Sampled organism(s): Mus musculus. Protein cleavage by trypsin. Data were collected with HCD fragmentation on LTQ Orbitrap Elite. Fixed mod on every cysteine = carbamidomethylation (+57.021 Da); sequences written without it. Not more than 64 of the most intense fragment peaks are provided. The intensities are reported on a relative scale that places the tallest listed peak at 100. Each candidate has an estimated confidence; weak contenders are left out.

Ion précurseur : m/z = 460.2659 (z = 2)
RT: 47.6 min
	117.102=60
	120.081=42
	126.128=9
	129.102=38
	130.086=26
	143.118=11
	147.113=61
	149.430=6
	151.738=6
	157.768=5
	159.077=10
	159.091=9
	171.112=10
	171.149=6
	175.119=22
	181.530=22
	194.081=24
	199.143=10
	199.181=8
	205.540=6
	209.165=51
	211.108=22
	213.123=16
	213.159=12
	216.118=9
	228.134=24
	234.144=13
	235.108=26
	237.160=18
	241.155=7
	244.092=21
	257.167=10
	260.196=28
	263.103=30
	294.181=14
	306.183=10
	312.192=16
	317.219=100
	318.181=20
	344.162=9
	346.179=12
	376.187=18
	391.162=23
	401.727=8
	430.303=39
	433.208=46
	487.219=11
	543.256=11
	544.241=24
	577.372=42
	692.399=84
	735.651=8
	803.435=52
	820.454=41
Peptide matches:
1) VQDFLGLK | 99%
Monoisotopic mass: 918.5175 Da
Backbone bonds with an ion: 7 of 7
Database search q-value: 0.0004
Neutral mass: 918.517 Da
Order not fixed by the main ion series: none
Identified fragments:
	117.102=60 (n/a)
	120.081=42 (imm. F)
	126.128=9 (n/a)
	129.102=38 (y1-H2O)
	130.086=26 (y1-NH3)
	143.118=11 (LG-CO internal)
	147.113=61 (y1)
	149.430=6 (n/a)
	151.738=6 (n/a)
	157.768=5 (n/a)
	159.077=10 (n/a)
	159.091=9 (n/a)
	171.112=10 (LG internal)
	171.149=6 (n/a)
	175.119=22 (n/a)
	181.530=22 (n/a)
	194.081=24 (n/a)
	199.143=10 (n/a)
	199.181=8 (n/a)
	205.540=6 (n/a)
	209.165=51 (n/a)
	211.108=22 (b2-NH3)
	213.123=16 (n/a)
	213.159=12 (n/a)
	216.118=9 (n/a)
	228.134=24 (b2)
	234.144=13 (n/a)
	235.108=26 (DF-CO internal)
	237.160=18 (n/a)
	241.155=7 (n/a)
	244.092=21 (QD internal)
	257.167=10 (n/a)
	260.196=28 (y2)
	263.103=30 (DF internal)
	294.181=14 (n/a)
	306.183=10 (n/a)
	312.192=16 (n/a)
	317.219=100 (y3)
	318.181=20 (FLG internal)
	344.162=9 (n/a)
	346.179=12 (n/a)
	376.187=18 (DFL internal)
	391.162=23 (QDF internal)
	401.727=8 (y7-H2O²⁺)
	430.303=39 (y4)
	433.208=46 (DFLG internal)
	487.219=11 (n/a)
	543.256=11 (n/a)
	544.241=24 (n/a)
	577.372=42 (y5)
	692.399=84 (y6)
	735.651=8 (n/a)
	803.435=52 (y7-NH3)
	820.454=41 (y7)